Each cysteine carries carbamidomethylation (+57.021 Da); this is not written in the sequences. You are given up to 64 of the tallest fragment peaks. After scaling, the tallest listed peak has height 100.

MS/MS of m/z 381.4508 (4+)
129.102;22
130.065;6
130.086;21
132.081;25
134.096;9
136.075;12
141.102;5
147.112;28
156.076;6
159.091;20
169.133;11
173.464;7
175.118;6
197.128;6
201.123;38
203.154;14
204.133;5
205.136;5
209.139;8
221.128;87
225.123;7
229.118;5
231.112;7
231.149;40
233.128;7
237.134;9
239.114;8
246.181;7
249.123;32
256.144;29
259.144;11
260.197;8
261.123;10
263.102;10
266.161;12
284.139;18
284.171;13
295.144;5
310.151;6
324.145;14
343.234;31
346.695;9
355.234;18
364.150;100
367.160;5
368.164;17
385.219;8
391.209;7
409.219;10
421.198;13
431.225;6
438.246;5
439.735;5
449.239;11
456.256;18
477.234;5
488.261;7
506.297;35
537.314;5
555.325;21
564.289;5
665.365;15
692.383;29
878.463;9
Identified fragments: 364.150 is b(3), 221.128 is a(2), 201.123 is internal DI-CO, 249.123 is b(2), 256.144 is internal PW-CO, 692.383 is y(6), 147.112 is y(1), 129.102 is y(1)-H2O, 555.325 is y(5), 130.086 is y(1)-NH3, 159.091 is imm(W), 284.139 is internal PW, 456.256 is y(4), 324.145 is internal WH, 421.198 is internal PWH, 284.171 is y(2), 266.161 is y(2)-H2O, 449.239 is a(4), 409.219 is internal HVAT, 263.102 is internal FD, 346.695 is y(6)++, 237.134 is internal HV, 878.463 is y(7), 385.219 is y(3), 239.114 is internal TH, 209.139 is internal HV-CO, 488.261 is y(8)++, 231.112 is b(2)-H2O, 431.225 is y(7)-NH3++, 310.151 is internal ATH, 438.246 is y(4)-H2O, 477.234 is b(4), 229.118 is internal DI, 537.314 is y(5)-H2O, 439.735 is y(7)++
Suggested sequence: TFDIAPWHVATHK (prob. 0.99)
Molecular formula: C72H103N19O18
Precursor error: +0.8 ppm
Bonds covered: 11 of 12
Precursor neutral mass: 1521.774 Da
Residues whose order the peaks leave open: T1-F2

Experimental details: The digest was prepared with trypsin. Acquisition details: instrument Orbitrap Fusion, fragmentation HCD.